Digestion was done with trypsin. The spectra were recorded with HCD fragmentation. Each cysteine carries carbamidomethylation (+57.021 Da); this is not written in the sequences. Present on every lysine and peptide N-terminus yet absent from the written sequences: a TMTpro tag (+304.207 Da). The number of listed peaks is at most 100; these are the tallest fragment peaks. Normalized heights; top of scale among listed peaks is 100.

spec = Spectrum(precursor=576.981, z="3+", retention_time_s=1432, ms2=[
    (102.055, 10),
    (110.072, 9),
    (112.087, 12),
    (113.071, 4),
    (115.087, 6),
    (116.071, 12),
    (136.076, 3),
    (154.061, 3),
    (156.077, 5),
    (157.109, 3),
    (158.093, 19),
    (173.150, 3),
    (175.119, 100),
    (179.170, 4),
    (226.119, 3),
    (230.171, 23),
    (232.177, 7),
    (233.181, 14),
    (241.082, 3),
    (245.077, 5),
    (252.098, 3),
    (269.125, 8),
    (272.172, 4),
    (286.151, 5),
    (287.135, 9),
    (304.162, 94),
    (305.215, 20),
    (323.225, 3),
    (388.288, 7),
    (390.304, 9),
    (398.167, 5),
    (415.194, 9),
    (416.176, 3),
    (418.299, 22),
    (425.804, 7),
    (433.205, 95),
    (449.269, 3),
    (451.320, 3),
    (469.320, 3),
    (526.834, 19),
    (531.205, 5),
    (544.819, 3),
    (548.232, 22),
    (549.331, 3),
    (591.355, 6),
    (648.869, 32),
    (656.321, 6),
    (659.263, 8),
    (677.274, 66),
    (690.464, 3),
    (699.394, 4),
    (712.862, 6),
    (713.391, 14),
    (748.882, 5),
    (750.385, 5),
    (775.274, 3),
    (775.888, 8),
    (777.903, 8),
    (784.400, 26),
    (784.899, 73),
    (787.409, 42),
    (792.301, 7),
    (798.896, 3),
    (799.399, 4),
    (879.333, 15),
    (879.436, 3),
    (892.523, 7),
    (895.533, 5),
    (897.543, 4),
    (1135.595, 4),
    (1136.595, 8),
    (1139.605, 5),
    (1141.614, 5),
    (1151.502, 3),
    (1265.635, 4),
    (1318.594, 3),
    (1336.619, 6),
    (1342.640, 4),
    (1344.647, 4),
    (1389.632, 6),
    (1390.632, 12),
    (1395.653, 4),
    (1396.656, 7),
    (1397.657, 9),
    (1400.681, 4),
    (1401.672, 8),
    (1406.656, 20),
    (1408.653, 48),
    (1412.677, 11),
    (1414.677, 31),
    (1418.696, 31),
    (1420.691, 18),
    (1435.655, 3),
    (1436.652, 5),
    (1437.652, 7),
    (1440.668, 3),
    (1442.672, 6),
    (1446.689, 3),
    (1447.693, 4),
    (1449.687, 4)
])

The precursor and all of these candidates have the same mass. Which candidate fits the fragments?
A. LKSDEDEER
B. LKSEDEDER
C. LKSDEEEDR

Candidate A. Compare the matched b and y ions: 15 for A, 12 for B and 12 for C.

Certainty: near certain, 99%
Peak identities:
- 102.055: immonium E
- 112.087: immonium R-NH3
- 157.109: y1-H2O+
- 158.093: y1-NH3+
- 175.119: y1+
- 245.077: internal DE
- 286.151: y2-H2O+
- 287.135: y2-NH3+
- 304.162: y2+
- 305.215: cleaved tag
- 390.304: a1+
- 415.194: y3-H2O+
- 416.176: y3-NH3+
- 418.299: b1+
- 425.804: b2++
- 433.205: y3+
- 469.320: b3++
- 526.834: b4++
- 531.205: y4-NH3+
- 548.232: y4+
- 591.355: b5++
- 648.869: b6++
- 656.321: y8++
- 659.263: y5-H2O+
- 677.274: y5+
- 713.391: b7++
- 775.274: y6-NH3+
- 792.301: y6+
- 879.333: y7+